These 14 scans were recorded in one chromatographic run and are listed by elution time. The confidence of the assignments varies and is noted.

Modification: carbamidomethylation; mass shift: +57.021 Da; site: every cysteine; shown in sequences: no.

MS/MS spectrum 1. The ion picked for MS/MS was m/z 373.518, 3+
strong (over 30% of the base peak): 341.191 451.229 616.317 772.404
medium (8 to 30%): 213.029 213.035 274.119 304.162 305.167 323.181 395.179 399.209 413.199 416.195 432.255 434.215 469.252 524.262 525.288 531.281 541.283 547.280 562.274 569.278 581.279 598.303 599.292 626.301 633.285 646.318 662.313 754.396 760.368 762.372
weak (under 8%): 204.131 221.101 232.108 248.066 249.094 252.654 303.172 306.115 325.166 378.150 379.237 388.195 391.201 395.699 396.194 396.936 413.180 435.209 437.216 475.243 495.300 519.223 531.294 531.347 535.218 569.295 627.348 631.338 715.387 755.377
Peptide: no peptide assigned

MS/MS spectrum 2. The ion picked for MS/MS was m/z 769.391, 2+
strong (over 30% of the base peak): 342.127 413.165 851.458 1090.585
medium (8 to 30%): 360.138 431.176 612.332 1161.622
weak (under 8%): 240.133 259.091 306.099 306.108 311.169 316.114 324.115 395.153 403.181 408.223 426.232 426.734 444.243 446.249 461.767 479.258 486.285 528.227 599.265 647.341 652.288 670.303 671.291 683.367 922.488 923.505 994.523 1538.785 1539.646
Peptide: no peptide assigned

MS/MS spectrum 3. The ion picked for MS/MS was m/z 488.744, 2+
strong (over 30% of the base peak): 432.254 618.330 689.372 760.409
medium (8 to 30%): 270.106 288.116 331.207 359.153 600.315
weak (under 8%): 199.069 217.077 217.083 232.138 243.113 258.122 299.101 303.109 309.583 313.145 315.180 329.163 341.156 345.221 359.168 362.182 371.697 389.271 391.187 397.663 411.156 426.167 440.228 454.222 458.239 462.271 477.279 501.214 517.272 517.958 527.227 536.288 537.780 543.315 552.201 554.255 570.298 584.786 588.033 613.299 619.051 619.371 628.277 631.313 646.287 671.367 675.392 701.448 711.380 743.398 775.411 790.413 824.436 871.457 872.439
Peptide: DTAAWTVGR - firm, 99%
Chemical formula: C42H65N13O14; Theoretical neutral mass: 975.4774 Da; Order not fixed by the main ion series: D1-T2, G8-R9
Annotated peaks:
199.069	b2-H2O
217.083	b2
232.138	y2
258.122	int(AW)
270.106	b3-H2O
288.116	b3
331.207	y3
341.156	int(AWT-H2O)
359.153	b4
359.168	int(AWT)
371.697	y7-H2O++
432.254	y4
458.239	int(AWTV)
527.227	b5-H2O
600.315	y5-H2O
618.330	y5
628.277	b6-H2O
646.287	b6
671.367	y6-H2O
689.372	y6
743.398	y7-NH3
760.409	y7

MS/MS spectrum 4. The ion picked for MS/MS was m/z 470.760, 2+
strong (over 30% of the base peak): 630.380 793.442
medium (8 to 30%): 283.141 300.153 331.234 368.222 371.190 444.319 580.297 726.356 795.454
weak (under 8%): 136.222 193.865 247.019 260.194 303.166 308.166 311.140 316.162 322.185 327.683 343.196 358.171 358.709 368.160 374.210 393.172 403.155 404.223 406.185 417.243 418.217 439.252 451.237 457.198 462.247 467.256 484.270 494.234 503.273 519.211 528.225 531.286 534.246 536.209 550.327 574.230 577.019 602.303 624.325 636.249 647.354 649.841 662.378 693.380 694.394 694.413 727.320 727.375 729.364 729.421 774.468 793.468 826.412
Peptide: FYGELALK - firm, 99%
Chemical formula: C46H69N9O12; Theoretical neutral mass: 939.5066 Da; Order not fixed by the main ion series: L7-K8
Annotated peaks:
260.194	y2
283.141	a2
300.153	int(GEL)
311.140	b2
331.234	y3
368.160	b3
371.190	int(GELA)
444.319	y4
462.247	p-NH3++
630.380	y6
793.442	y7

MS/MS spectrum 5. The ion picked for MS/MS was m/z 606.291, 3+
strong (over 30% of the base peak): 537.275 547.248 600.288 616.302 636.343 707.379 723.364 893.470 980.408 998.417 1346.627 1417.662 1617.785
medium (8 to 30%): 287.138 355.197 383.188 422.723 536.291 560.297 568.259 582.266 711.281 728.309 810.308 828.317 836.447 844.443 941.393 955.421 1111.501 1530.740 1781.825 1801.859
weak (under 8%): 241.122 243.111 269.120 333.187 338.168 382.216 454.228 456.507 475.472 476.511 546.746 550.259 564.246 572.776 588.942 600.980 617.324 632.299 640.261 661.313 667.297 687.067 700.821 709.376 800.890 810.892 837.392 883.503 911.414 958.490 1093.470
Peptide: QASLADCLNHAVGFASR - firm, 99%
Chemical formula: C76H121N25O25S; Theoretical neutral mass: 1815.8686 Da; Order not fixed by the main ion series: Q1-A2, G13-F14, A15-R17
Annotated peaks:
269.120	b3-H2O
287.138	b3
333.187	y3
382.216	b4-H2O
383.188	b4-NH3
422.723	y8++
454.228	b5-NH3
536.291	y10++
537.275	y5
546.746	b10-H2O++
547.248	b10-NH3++
582.266	b11-H2O++
600.288	p-H2O+++
616.302	y11++
632.299	b12-NH3++
636.343	y6
700.821	y13-NH3++
707.379	y7
728.309	b7-H2O
800.890	y15-NH3++
844.443	y8
955.421	b9-H2O
958.490	y9
1093.470	b10-NH3
1346.627	y12
1417.662	y13
1530.740	y14
1617.785	y15

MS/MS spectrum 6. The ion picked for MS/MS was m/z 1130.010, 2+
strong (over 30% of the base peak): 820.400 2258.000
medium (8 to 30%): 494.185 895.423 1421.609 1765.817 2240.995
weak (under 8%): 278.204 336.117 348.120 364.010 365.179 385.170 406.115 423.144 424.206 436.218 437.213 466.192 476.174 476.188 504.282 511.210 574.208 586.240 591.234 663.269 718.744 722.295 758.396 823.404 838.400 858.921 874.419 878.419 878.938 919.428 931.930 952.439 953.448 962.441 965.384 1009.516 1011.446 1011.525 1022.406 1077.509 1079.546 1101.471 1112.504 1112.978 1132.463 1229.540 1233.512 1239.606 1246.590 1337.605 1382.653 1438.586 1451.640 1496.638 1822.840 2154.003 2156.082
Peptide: none found

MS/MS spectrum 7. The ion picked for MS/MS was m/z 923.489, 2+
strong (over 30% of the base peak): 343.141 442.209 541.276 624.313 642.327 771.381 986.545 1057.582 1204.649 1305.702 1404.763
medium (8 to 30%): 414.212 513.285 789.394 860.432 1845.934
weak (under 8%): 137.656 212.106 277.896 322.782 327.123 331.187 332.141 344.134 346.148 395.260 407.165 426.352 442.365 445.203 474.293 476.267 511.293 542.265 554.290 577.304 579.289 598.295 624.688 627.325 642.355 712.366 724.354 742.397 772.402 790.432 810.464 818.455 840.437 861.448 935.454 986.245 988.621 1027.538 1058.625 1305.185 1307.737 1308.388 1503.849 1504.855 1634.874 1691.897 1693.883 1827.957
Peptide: no reliable match

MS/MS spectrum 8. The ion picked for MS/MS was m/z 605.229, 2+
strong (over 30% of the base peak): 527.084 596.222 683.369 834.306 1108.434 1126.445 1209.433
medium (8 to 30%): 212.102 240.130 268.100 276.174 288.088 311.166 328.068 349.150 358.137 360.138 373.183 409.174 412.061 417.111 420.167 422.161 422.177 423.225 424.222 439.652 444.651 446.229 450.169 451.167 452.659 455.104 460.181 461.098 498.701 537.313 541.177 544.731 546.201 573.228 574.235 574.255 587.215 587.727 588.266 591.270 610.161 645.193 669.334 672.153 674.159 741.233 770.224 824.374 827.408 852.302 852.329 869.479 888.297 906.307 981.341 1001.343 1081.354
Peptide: no peptide assigned

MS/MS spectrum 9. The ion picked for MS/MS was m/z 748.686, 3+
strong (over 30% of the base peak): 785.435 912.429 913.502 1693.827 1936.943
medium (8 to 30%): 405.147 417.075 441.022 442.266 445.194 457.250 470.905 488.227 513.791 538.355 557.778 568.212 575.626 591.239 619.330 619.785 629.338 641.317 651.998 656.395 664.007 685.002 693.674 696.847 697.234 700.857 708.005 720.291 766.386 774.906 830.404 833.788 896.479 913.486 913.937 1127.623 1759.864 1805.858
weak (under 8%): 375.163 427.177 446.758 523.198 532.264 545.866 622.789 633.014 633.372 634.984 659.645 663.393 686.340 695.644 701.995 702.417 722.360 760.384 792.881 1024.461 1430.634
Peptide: unknown

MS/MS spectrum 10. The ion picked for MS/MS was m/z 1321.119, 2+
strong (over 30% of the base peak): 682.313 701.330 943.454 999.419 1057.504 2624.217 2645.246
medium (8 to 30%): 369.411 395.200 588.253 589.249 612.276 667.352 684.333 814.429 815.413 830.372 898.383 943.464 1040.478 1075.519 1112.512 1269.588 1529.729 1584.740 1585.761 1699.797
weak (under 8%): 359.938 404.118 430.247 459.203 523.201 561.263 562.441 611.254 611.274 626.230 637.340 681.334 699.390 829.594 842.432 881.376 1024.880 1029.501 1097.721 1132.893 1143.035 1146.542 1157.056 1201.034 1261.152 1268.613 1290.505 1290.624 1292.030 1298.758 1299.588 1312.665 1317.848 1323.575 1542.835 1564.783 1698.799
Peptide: LSEEEILENPDLFLTSEATDYGR - firm, 99%
Chemical formula: C115H177N27O44; Theoretical neutral mass: 2640.2443 Da; Order not fixed by the main ion series: L1-E4, P10-D11, L12-F13, S16-E17, T19-D20, Y21-R23
Annotated peaks:
395.200	y3
459.203	b4
588.253	b5
611.274	y5
682.313	y6
701.330	b6
814.429	b7
881.376	y8-NH3
898.383	y8
943.464	b8
999.419	y9
1029.501	a9
1040.478	b9-NH3
1057.504	b9
1112.512	y10
1269.588	b11
1529.729	b13
1584.740	y14
1698.799	y15

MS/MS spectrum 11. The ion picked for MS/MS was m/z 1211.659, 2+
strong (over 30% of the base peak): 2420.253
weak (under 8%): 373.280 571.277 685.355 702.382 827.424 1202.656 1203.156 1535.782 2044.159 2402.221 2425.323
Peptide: QYSPLLAAFTTQGQSELTLLLK - tentative, 60%
Annotated peaks:
373.280	y3
571.277	b5-H2O
685.355	b6-NH3
702.382	b6
827.424	b8-NH3
1202.656	p-H2O++
1203.156	p-NH3++
2044.159	y19

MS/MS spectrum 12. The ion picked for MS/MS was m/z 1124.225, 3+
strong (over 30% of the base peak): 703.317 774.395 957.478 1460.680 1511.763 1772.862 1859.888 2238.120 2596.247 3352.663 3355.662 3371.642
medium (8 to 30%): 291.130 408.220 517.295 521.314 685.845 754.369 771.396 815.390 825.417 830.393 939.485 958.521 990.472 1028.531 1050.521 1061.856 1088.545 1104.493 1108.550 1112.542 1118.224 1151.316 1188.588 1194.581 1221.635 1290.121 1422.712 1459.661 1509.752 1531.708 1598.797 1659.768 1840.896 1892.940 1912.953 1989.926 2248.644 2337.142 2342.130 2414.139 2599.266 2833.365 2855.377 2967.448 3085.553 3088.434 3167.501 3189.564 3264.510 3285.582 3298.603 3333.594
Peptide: QVQTSGGLWTECIAQLSPEQQAAIQELLNSA - good, 90%
Chemical formula: C144H232N40O51S; Theoretical neutral mass: 3369.6511 Da; Order not fixed by the main ion series: Q1-L8, T10-I13, P18-Q21, A23-I24, Q25-E26, N29-A31
Annotated peaks:
291.130	y3
517.295	y5
754.369	b8-NH3
771.396	b8
774.395	y7
957.478	b9
958.521	y9
1118.224	p-H2O+++
1460.680	b13
1511.763	y14
1531.708	b14
1598.797	y15
1659.768	b15
1772.862	b16
1859.888	b17
1892.940	y18-H2O
2342.130	b21
2967.448	b27

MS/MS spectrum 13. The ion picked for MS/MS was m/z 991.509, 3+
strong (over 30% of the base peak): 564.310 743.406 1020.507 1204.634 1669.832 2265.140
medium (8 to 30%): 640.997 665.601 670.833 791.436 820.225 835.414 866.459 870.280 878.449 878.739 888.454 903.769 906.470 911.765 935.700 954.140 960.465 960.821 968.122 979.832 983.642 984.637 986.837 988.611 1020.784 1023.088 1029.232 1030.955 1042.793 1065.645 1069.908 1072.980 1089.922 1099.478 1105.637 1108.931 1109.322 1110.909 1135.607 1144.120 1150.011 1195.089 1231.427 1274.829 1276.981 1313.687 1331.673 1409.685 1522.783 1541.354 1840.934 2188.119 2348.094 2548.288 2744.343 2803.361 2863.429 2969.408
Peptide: FDAHLAQAENLQALFVALNDQVFEIR - good, 90%
Chemical formula: C135H206N36O40; Theoretical neutral mass: 2971.5192 Da; Order not fixed by the main ion series: F1-A13, A17-L18, Q21-V22, F23-R26
Annotated peaks:
564.310	y4
791.436	y6
835.414	b15++
888.454	y7-H2O
906.470	y7
1020.507	y8
1204.634	y10
1409.685	b13
1522.783	b14
1669.832	b15

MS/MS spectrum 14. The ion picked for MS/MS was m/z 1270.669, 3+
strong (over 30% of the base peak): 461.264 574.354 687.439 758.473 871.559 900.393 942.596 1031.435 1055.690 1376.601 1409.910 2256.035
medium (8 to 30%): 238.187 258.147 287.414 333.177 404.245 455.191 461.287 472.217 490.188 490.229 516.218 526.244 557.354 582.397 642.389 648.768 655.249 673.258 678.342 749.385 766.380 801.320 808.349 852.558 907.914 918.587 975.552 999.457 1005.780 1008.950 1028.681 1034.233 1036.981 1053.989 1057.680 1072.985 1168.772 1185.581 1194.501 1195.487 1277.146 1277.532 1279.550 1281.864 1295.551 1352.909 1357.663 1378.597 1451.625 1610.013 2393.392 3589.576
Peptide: EVAKM[Oxidation]YSSFQVMYTVGYSLSLGALLLALAILGGLSK - tentative, 45%; else EVAKMYSSFQVM[Oxidation]YTVGYSLSLGALLLALAILGGLSK - tentative, 40%
The doubt is over which residue is modified.
Annotated peaks for the first candidate:
404.245	y4
461.264	y5
574.354	y6
687.439	y7
758.473	y8
808.349	b7-NH3
871.559	y9
942.596	y10
1055.690	y11
1168.772	y12
1281.864	y13
1352.909	y14
1409.910	y15
1610.013	y17
2393.392	y24

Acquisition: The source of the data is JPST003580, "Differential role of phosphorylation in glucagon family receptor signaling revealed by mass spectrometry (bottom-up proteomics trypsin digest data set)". The sample originates from Homo sapiens. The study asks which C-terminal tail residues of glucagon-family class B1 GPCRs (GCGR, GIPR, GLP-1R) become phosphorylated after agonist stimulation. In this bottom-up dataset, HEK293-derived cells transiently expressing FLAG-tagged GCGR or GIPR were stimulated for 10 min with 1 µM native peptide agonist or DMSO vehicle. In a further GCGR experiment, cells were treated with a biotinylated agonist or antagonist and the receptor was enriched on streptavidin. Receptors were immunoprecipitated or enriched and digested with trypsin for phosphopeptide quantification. Sample details: strain: FreeStyle 293-F; material: cells; treatment: vehicle (DMSO); time: 10 min. Digestion enzyme: trypsin.